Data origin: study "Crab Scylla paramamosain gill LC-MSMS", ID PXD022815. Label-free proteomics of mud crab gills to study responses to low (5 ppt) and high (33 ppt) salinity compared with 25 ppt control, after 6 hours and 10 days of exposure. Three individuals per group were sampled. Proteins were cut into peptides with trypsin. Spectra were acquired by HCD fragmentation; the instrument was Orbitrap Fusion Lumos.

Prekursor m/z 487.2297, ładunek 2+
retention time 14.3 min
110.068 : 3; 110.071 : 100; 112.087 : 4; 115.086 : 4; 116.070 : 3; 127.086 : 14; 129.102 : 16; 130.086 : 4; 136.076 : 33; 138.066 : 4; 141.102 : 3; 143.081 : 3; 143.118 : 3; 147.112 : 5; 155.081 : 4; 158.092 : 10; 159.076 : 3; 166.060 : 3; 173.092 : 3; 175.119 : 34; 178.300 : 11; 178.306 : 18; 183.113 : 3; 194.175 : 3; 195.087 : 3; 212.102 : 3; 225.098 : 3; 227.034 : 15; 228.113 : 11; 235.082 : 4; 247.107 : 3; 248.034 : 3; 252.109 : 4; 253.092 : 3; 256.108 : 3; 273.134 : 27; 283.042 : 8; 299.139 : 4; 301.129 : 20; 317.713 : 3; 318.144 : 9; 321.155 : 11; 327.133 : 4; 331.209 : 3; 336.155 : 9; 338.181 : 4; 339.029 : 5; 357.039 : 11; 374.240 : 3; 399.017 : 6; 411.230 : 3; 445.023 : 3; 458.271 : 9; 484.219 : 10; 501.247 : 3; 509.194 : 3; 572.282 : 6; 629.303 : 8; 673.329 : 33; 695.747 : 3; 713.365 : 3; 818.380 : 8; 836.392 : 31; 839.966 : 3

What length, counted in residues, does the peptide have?
It has 7 residues.

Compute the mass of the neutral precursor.
It comes to 972.445 Da, via (m/z − 1.00728) × 2.

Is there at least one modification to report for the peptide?
None to report.

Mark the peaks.
175.119 -> y1 +R, 338.181 -> y2 +Y, 501.247 -> y3 +Y, 572.282 -> y4 +A, 673.329 -> y5 +T, 836.392 -> y6 +Y, 301.129 -> b2 +HY, 158.092 -> y1-17, 321.155 -> y2-17, 484.219 -> y3-17, 818.380 -> y6-18, 273.134 -> a2, 155.081 -> internal-TA-18, 173.092 -> internal-TA, 299.139 -> internal-YY-28, 318.144 -> internal-YTA-18, 327.133 -> internal-YY, 336.155 -> internal-YTA, 110.071 -> imm. H, 112.087 -> imm. R-17, 136.076 -> imm. Y

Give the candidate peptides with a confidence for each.
#1 HYTAYYR, probability 99%

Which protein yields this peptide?
Dipeptidyl peptidase 1 (O3P69_007585, A0AAW0UW75), residues 302 to 308.